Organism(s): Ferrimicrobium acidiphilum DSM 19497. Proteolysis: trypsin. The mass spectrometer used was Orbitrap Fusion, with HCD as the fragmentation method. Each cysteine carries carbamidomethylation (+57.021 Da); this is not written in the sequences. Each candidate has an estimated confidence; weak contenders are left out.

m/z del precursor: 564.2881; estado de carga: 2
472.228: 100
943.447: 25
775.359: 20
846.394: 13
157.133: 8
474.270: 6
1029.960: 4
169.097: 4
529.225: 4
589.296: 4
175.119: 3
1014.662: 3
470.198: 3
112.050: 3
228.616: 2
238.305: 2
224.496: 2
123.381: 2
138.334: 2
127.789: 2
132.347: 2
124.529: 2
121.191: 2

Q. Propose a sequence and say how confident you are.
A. AIPAGEDLGER (confidence 0.99)

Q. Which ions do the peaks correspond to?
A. [(157.133, "a2"), (169.097, "int. PA"), (175.119, "y1"), (472.228, "y9 2+"), (474.270, "y4"), (589.296, "y5"), (775.359, "y7"), (846.394, "y8"), (943.447, "y9")]